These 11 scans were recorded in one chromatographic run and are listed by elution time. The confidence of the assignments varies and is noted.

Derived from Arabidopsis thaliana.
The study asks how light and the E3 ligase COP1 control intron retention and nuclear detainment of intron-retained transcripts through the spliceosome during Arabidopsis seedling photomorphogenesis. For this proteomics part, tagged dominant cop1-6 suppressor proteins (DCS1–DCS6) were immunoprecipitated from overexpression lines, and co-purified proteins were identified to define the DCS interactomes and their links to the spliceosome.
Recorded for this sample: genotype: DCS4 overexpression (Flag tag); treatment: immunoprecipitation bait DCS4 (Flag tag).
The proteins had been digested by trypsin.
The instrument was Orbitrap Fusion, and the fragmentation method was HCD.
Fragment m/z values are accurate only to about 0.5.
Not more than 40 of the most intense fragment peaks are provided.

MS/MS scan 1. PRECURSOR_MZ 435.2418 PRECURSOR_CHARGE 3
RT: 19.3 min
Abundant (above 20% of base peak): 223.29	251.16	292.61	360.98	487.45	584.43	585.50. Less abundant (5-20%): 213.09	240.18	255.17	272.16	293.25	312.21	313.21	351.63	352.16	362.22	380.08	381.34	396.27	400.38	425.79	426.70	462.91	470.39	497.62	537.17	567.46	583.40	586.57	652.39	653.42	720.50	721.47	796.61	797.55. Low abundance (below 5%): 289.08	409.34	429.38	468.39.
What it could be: {"HLEKPDPSKPR": "near certain, 99%"}
Backbone bonds with an ion: 7 of 10
Neutral mass: 1302.704 Da
Identified fragments: y2 272.16; y3 400.38; y4 487.45; y5 584.43; y5++ 292.61; y7 796.61; y8++ 462.91; b2 251.16; b3 380.08; b6 720.50; b6++ 360.98; b7++ 409.34; y4-NH3 470.39; y5-NH3 567.46; a2 223.29; y5 M+1 585.50; b6 M+1 721.47; y7 M+1 797.55

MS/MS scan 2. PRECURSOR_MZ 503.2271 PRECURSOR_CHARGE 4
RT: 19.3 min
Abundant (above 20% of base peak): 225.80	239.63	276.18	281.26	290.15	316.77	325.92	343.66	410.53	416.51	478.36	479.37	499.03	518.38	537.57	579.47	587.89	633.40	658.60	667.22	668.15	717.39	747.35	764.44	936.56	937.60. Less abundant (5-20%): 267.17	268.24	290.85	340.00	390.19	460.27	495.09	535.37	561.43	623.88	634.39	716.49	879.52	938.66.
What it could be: {"SRD[Dehydrated]HTVSATHGDMDQNTR": "toss-up, 55%", "S[Dehydrated]RDHTVSATHGDMDQNTR": "long shot, 30%"}
Neutral mass: 2008.879 Da
Identified fragments for the leading candidate: y2 276.18; y3 390.19; y4 518.38; y5 633.40; y6 764.44; y7 879.52; y8 936.56; y9++ 537.57; y10++ 587.89; y12++ 667.22; y13++ 716.49; b4 478.36; b4++ 239.63; b5++ 290.15; b6++ 340.00; b5-H2O 561.43; precursor-H2O++++ 499.03; b4 M+1 479.37

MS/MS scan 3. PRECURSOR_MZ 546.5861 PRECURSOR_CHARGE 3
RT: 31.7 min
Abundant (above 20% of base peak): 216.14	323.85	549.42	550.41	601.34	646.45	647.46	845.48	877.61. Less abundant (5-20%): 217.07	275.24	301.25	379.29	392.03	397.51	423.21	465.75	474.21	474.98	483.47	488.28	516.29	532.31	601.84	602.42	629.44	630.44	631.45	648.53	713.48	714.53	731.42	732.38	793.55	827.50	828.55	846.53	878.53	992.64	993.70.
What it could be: {"SQYHNTNFPPNYR": "near certain, 99%"}
Backbone bonds with an ion: 7 of 12
Neutral mass: 1636.736 Da
Identified fragments: y4 549.42; y4++ 275.24; y5 646.45; y5++ 323.85; y6 793.55; y6++ 397.51; b2 216.14; b3 379.29; b4 516.29; b6 731.42; b7 845.48; b7++ 423.21; b8 992.64; y4-NH3 532.31; y5-NH3 629.44; b6-H2O 713.48; b7-H2O 827.50; b5 or y10++ 630.44; y4 M+1 550.41; y5 M+1 647.46; b7 M+1 846.53; b8 M+1 993.70

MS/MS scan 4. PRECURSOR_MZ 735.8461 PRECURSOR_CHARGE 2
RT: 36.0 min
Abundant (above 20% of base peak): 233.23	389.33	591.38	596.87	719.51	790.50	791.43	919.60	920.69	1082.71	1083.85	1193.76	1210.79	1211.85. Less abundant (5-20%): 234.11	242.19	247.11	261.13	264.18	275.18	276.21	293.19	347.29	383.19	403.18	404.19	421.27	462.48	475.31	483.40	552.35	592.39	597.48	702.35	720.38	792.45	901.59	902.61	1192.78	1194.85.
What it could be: {"FIQYEAQEDATR": "near certain, 99%"}
Backbone bonds with an ion: 8 of 11
Neutral mass: 1469.678 Da
Identified fragments: y3 347.29; y4 462.48; y5 591.38; y6 719.51; y7 790.50; y8 919.60; y9 1082.71; y10 1210.79; b2 261.13; b3 389.33; b4 552.35; y6-NH3 702.35; y8-H2O 901.59; y10-H2O 1192.78; y10-NH3 1193.76; y10-H2O++ 596.87; a2 233.23; y5 M+1 592.39; y6 M+1 720.38; y7 M+1 791.43; y8 M+1 920.69; y9 M+1 1083.85; y10-NH3 M+1 1194.85; y10 M+1 1211.85

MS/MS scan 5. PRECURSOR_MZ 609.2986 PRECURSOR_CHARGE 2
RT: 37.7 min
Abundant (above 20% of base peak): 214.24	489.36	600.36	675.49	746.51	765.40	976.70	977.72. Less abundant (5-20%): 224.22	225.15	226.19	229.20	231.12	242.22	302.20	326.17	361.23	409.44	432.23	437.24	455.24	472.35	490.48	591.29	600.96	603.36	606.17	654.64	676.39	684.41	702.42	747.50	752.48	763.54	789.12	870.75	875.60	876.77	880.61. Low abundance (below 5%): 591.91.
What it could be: {"QITEAWGAADR": "near certain, 99%"}
Backbone bonds with an ion: 7 of 10
Organism: Arabidopsis thaliana
Neutral mass: 1216.583 Da
Identified fragments: y3 361.23; y4 432.23; y5 489.36; y6 675.49; y7 746.51; y8 875.60; y9 976.70; b2 242.22; b4 472.35; b2-H2O 224.22; b3-NH3 326.17; b4-NH3 455.24; a2 214.24; precursor-H2O++ 600.36; y5 M+1 490.48; y6 M+1 676.39; y7 M+1 747.50; y8 M+1 876.77

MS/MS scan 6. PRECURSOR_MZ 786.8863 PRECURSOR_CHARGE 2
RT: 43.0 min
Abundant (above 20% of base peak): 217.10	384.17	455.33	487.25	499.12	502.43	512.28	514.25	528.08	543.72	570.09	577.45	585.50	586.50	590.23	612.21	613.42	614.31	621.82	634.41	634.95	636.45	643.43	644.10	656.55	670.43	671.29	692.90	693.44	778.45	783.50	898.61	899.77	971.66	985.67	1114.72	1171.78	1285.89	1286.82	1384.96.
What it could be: {"VFHAGTGLDSEGNVVA": "near certain, 99%"}
Backbone bonds with an ion: 11 of 15
Organism: Arabidopsis thaliana
Neutral mass: 1571.758 Da
Identified fragments: b3 384.17; b4 455.33; b5 512.28; b7 670.43; b8 783.50; b9 898.61; b10 985.67; b11 1114.72; b12 1171.78; b13 1285.89; b13++ 643.43; b14 1384.96; b14++ 692.90; b9 M+1 899.77; b13 M+1 1286.82

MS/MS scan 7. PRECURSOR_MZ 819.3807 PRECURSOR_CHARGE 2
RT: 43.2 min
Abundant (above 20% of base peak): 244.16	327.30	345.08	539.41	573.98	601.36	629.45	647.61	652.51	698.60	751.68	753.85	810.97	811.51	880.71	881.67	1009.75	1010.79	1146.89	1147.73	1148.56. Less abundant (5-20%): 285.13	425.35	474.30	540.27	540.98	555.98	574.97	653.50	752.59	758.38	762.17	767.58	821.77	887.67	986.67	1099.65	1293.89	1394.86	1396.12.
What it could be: {"DQTFHEEVINYSR": "near certain, 99%"}
Backbone bonds with an ion: 10 of 12
Neutral mass: 1636.747 Da
Identified fragments: y3 425.35; y4 539.41; y5 652.51; y6 751.68; y7 880.71; y8 1009.75; y9 1146.89; y9++ 573.98; y10 1293.89; y10++ 647.61; y11 1394.86; y12++ 762.17; b2 244.16; b5 629.45; b6 758.38; b7 887.67; b8 986.67; b9 1099.65; b3-H2O 327.30; b4-H2O 474.30; a5 601.36; y4 M+1 540.27; y6 M+1 752.59; y7 M+1 881.67; y8 M+1 1010.79; y9 M+1 1147.73

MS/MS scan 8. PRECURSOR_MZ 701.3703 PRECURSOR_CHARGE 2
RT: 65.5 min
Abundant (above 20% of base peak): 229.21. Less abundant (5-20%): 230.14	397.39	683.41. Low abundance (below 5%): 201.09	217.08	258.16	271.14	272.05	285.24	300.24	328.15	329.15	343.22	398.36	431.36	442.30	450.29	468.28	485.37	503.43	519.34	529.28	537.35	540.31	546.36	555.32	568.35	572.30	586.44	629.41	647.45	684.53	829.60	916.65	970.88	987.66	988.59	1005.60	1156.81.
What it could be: {"SIGINSFGASAPAPL": "near certain, 99%"}
Backbone bonds with an ion: 8 of 14
Neutral mass: 1400.726 Da
Identified fragments: y2 229.21; y3 300.24; y4 397.39; y8 683.41; b2 201.09; b3 258.16; b5 485.37; b6 572.30; b11 1005.60; y5-H2O 450.29; y6-H2O 537.35; b9-H2O 829.60; b11-H2O 987.66; a4 343.22

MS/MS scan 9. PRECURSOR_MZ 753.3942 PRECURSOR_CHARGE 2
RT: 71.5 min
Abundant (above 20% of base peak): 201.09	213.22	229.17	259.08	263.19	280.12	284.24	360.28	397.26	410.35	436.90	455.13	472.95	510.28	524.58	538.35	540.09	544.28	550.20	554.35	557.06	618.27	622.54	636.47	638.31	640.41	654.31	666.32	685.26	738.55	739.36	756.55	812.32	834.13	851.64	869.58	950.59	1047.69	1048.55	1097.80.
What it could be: {"LGILGTGGSIVEEFN": "near certain, 99%"}
Backbone bonds with an ion: 7 of 14
Neutral mass: 1504.774 Da
Identified fragments: y2 280.12; y4 538.35; b3 284.24; b4 397.26; b9 756.55; b10 869.58; b12 1097.80

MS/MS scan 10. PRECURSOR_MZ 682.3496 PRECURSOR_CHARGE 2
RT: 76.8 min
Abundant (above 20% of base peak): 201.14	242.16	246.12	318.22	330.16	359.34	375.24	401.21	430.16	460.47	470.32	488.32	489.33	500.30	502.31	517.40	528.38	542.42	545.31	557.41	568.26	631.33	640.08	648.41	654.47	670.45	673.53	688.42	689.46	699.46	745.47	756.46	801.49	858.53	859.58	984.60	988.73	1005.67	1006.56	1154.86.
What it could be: {"AVAEEMGIGFLGIG": "near certain, 99%"}
Backbone bonds with an ion: 8 of 13
Neutral mass: 1362.685 Da
Identified fragments: y3 246.12; y4 359.34; b3 242.16; b5 500.30; b6 631.33; b7 688.42; b8 801.49; b9 858.53; b10 1005.67; y5-H2O 488.32; y6-H2O 545.31; precursor-H2O++ 673.53; b7 M+1 689.46; b9 M+1 859.58; b10 M+1 1006.56

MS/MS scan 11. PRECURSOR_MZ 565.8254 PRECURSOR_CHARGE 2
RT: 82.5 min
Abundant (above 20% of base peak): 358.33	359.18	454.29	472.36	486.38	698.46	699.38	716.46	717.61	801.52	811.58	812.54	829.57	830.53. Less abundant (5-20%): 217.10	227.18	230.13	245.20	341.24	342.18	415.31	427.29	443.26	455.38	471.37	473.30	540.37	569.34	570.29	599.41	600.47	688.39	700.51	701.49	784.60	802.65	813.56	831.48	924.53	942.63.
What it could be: {"QTELPFLLAV": "near certain, 99%"}
Backbone bonds with an ion: 7 of 9
Neutral mass: 1129.636 Da
Identified fragments: y4 415.31; b2 230.13; b3 359.18; b4 472.36; b5 569.34; b6 716.46; b7 829.57; b8 942.63; b3-H2O 341.24; b4-H2O 454.29; b6-H2O 698.46; b6-NH3 699.38; b7-H2O 811.58; b8-H2O 924.53; a6 688.39; a7 801.52; b4 M+1 473.30; b5 M+1 570.29; b6-NH3 M+1 700.51; b6 M+1 717.61; b7 M+1 830.53